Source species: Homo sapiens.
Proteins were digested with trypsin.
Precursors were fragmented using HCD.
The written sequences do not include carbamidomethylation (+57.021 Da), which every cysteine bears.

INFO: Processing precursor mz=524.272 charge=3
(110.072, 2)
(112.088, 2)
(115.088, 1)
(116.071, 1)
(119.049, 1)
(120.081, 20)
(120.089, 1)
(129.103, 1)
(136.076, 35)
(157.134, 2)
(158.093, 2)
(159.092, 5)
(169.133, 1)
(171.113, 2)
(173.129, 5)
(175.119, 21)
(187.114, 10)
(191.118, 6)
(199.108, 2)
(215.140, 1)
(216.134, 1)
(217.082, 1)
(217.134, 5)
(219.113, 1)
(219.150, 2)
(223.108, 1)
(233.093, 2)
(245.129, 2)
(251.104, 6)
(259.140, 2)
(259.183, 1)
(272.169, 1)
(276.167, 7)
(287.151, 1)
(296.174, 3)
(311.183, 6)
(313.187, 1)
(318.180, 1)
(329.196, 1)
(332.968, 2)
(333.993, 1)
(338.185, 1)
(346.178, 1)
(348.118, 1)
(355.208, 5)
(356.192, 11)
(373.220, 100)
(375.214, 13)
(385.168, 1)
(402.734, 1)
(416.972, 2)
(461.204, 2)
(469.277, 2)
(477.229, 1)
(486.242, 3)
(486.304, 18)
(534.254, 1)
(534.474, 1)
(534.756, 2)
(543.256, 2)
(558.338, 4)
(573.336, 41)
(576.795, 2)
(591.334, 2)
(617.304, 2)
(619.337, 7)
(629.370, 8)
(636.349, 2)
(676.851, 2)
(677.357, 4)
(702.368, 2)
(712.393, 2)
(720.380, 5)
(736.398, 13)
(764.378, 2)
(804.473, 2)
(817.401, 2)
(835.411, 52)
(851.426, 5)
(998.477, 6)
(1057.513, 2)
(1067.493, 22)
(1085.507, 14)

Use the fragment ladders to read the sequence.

The precursor at m/z 524.272 with charge 3+ has a neutral mass of 1569.794 Da.

In the y series, reading runs from the C-terminus and begins at water plus a proton (19.018):
y1 175.119: +156.101 = R
y2 276.167: +101.048 = T
y3 373.220: +97.053 = P
y4 486.304: +113.084 = L/I
y5 573.336: +87.032 = S
y6 736.398: +163.062 = Y
y7 851.426: +115.028 = a gap consistent with D
Subtract the last y ion from the whole peptide (MH+): 719.38 = residues left unassigned

b ladder, starting at 1.007 for a proton, read from the N-terminus:
b2 219.113: +218.106 = maybe A + F; order not shown
b3 375.214: +156.101 = R
b5 619.337: +244.123 = maybe F + P, or L/I + M; order not shown
b6 720.380: +101.043 = T
b7 835.411: +115.031 = a gap consistent with D
b8 998.477: +163.066 = Y
b9 1085.507: +87.030 = S

These singly charged ions give only part of the sequence: (218.106 Da)R(244.123 Da)T(115.031 Da)YSLPTR. Mass does not tell L from I, so L stands for either.

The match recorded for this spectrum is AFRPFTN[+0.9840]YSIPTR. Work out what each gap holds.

Gap 218.106 -> AF (218.106)
Gap 244.123 -> PF (244.121)
Gap 115.031 -> N[+0.9840] (115.027)
Total: 1569.794 Da calculated, 1569.794 Da from the precursor.

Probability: 99%
Fragment annotation: immonium R-NH3 at 112.088, immonium F at 120.081, immonium Y at 136.076, y1-NH3 at 158.093, internal PT-CO at 171.113, y1 at 175.119, y3 2+ at 187.114, a2 at 191.118, internal PT at 199.108, internal TN[+0.9840] at 217.082, internal PF-CO at 217.134, b2 at 219.113, internal YS-CO at 223.108, internal YS-H2O at 233.093, internal PF at 245.129, internal YS at 251.104, y2-NH3 at 259.140, y2 at 276.167, internal PFT at 346.178, y3-H2O at 355.208, y3-NH3 at 356.192, y3 at 373.220, b3 at 375.214, internal PFTN[+0.9840] at 461.204, y4-NH3 at 469.277, y4 at 486.304, b9-H2O 2+ at 534.254, b9-H2O 2+ iso1 at 534.756, b9 2+ at 543.256, y5 at 573.336, b5 at 619.337, y11 2+ at 676.851, b6-H2O at 702.368, b6 at 720.380, y6 at 736.398, b7-H2O at 817.401, b7 at 835.411, y7 at 851.426, b8 at 998.477, a9 at 1057.513, b9-H2O at 1067.493, b9 at 1085.507